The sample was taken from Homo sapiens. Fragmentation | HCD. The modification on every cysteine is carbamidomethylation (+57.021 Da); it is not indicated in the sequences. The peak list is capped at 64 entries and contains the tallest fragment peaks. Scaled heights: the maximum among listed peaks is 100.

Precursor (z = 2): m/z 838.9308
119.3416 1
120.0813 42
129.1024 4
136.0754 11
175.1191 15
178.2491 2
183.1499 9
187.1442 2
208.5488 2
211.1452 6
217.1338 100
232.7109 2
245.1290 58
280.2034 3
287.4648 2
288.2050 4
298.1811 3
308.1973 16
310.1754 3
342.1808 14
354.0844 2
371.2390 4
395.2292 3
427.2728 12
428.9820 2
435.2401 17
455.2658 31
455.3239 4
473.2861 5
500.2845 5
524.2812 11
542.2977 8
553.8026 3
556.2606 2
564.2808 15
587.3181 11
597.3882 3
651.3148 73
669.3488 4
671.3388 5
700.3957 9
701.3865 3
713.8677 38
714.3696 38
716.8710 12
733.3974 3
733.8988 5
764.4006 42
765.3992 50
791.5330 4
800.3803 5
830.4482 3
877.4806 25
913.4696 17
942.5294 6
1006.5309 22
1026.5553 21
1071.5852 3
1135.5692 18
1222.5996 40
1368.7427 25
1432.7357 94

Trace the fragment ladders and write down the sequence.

Precursor m/z 838.9308, charge 2+, neutral mass 1675.847 Da.

Starting from water plus a proton (19.018), the y series reads from the C-terminus:
y1 175.1191: +156.1013 = R
y2 288.2050: +113.0859 = L/I
y3 435.2401: +147.0351 = M(+15.99)
y4 564.2808: +129.0407 = E
y5 651.3148: +87.0340 = S
y6 764.4006: +113.0858 = L/I
y7 877.4806: +113.0800 = L/I
y8 1006.5309: +129.0503 = E
y9 1135.5692: +129.0383 = E
y10 1222.5996: +87.0304 = S
y12 1432.7357: +210.1361 = a mass that would fit L/I + P
Delta (MH+ - last y): 244.12 = a mass that would fit F + P, or L/I + M

The b series is read from the N-terminus and starts from a proton (1.007):
b2 245.1290: +244.1217 = a mass that would fit F + P, or L/I + M
b3 342.1808: +97.0518 = P
b4 455.2658: +113.0850 = L/I
b5 542.2977: +87.0319 = S
b6 671.3388: +129.0411 = E
b7 800.3803: +129.0415 = E
b8 913.4696: +113.0893 = L/I
b9 1026.5553: +113.0857 = L/I

Together the steps give <gap 244.1217>PLSEELLSEM[Oxidation]LR, with each open stretch written as its mass. L is written for L/I.

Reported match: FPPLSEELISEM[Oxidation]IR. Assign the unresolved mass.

- FP: calculated 244.121, observed 244.1217
Peptide mass: 1675.849 Da (calculated).

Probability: 0.99
Ions assigned: y(1) = 175.1191, y(2) = 288.2050, y(3) = 435.2401, y(4) = 564.2808, y(5) = 651.3148, y(6) = 764.4006, y(7) = 877.4806, y(8) = 1006.5309, y(9) = 1135.5692, y(10) = 1222.5996, y(12) = 1432.7357, y(12)(2+) = 716.8710, y(13)(2+) = 765.3992, b(2) = 245.1290, b(3) = 342.1808, b(4) = 455.2658, b(5) = 542.2977, b(6) = 671.3388, b(7) = 800.3803, b(8) = 913.4696, b(9) = 1026.5553, y(3)-CH4SO = 371.2390, y(4)-CH4SO = 500.2845, y(5)-CH4SO = 587.3181, y(6)-CH4SO = 700.3957, y(8)-CH4SO = 942.5294, y(12)-CH4SO = 1368.7427, y(13)-CH4SO(2+) = 733.3974, b(5)-H2O = 524.2812, a(2) = 217.1338, a(4) = 427.2728, internal PL-CO = 183.1499, internal PL = 211.1452, internal PPL = 308.1973, internal PPLS = 395.2292, internal PLSEE = 556.2606, internal PLSEEL = 669.3488, F immonium = 120.0813, y(13)-CH4SO(2+) isotope = 733.8988